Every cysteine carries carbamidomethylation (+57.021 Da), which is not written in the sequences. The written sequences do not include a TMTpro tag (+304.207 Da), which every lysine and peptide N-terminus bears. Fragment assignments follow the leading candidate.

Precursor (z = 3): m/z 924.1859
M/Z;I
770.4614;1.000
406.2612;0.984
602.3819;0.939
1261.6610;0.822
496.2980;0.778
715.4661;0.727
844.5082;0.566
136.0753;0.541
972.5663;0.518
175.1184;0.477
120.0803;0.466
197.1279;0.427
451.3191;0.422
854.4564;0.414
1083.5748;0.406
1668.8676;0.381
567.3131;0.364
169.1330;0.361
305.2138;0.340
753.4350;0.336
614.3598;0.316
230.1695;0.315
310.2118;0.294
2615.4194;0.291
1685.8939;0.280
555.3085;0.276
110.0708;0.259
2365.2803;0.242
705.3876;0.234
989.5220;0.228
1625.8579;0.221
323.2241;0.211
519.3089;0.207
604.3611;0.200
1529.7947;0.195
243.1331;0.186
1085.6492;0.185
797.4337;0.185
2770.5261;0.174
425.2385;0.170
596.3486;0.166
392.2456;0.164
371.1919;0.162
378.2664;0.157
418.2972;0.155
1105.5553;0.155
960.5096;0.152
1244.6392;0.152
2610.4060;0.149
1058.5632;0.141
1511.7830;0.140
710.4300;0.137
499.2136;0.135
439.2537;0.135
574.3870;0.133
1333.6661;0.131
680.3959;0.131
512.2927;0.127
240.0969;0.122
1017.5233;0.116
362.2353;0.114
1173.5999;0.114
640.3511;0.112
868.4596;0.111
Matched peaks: F immonium = 120.08; internal PV-CO = 169.13; y1 = 175.12; internal PV = 197.13; internal LE = 243.13; cleaved tag = 305.21; internal PVL = 310.21; internal LEQ = 371.19; a1 = 378.27; b1 = 406.26; internal PVLD = 425.24; internal PVLE = 439.25; y4-NH3 = 512.29; internal PVLEQ = 567.31; a3 = 574.39; b3 = 602.38; y6-NH3 = 640.35; internal PVLEQL = 680.40; b4 = 715.47; y7-NH3 = 753.44; y7 = 770.46; b5 = 844.51; y8-NH3 = 868.46; b6 = 972.57; b7 = 1085.65; y11-NH3 = 1173.60; y12-NH3 = 1244.64; y12 = 1261.66; y16-NH3 = 1668.87; y16 = 1685.89; y22 = 2365.28; prec = 2770.53
Peptide matches:
  TPVLEQLPVLDASFADLGAPTRR	good, 90%
Calculated mass: 2769.5350 Da
Precursor error: +0.3 ppm
Bonds covered: 9 of 22
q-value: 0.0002
Protein's organism: Mus musculus
Neutral mass: 2769.536 Da

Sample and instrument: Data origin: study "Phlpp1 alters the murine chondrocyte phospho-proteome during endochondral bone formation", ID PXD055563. The sample was sourced from Mus musculus. Sample conditions: material: chondrocytes; extract: total protein (unenriched); fraction: 10. Peptides were generated by digestion with trypsin. The mass spectrometer used for acquisition was Orbitrap Fusion Lumos.